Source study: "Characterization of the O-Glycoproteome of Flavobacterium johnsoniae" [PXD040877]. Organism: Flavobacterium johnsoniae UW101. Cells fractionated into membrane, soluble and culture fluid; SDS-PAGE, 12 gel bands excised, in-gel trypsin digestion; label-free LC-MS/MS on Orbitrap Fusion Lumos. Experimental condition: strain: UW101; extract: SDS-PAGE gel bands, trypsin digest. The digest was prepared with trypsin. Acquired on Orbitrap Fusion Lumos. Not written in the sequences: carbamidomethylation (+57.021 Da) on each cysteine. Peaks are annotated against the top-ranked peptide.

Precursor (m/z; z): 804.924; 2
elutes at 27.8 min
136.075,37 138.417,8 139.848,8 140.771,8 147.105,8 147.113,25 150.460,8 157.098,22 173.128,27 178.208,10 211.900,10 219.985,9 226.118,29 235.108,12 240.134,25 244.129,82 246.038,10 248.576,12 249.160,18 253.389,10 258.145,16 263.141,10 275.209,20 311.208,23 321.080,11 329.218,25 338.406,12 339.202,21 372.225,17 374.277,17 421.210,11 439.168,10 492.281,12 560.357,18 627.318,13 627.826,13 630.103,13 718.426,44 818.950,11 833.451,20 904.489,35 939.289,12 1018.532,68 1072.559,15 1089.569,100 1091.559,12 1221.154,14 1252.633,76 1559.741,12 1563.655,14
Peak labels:
m/z 147.113: y(1)
m/z 275.209: y(2)
m/z 374.277: y(3)
m/z 560.357: y(4)
m/z 718.426: y(6)
m/z 833.451: y(7)
m/z 904.489: y(8)
m/z 1018.532: y(9)
m/z 1089.569: y(10)
m/z 1252.633: y(11)
m/z 157.098: b(2)
m/z 244.129: b(3)
m/z 226.118: b(3)-H2O
m/z 339.202: b(4)-H2O
m/z 235.108: internal YA
m/z 240.134: internal GSL-H2O
m/z 258.145: internal GSL
m/z 421.210: internal GSLY
m/z 136.075: imm. Y
Best candidate: VGSLYANADGTWVKK, 99%
Mods: none
Chemical formula: C73H113N19O22
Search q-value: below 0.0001
Protein: DUF2874 domain containing protein (Fjoh_0642, A5FM85)
Residues: 84-98